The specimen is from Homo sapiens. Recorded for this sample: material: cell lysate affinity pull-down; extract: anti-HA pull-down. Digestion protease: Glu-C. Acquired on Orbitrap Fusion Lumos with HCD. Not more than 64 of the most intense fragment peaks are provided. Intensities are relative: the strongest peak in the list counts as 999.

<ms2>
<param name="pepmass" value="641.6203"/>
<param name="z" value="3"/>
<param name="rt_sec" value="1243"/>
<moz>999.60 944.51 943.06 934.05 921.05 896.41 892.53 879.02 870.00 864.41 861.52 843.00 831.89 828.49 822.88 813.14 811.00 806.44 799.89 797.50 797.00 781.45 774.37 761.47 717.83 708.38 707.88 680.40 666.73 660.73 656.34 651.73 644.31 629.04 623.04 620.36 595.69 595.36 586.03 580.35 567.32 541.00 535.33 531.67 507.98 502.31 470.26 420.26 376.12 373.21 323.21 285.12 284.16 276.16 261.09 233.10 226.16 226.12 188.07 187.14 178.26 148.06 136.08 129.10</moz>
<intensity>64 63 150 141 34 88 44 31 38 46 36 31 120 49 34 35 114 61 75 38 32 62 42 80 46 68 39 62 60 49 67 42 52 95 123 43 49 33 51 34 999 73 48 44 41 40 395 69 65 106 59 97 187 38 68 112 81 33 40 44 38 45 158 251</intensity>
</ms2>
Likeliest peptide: MEDLM(ox)SSKDDVGKSVHE
Reliability: 0.99
Chemical formula: C77H127N21O32S2; Calculated mass: 1921.8397 Da; Intensity explained: 17%; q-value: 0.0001; Organism: Homo sapiens; Precursor neutral mass: 1921.839 Da
Annotation: 148.06 y1 | 233.10 a2 | 261.09 b2 | 285.12 y2 | 376.12 b3 | 644.31 y12++ | 656.34 y6 | 717.83 y13++ | 774.37 y14++ | 799.89 y15-CH4SO++ | 822.88 y15-H2O++ | 831.89 y15++ | 864.41 y16-CH4SO++ | 896.41 y16++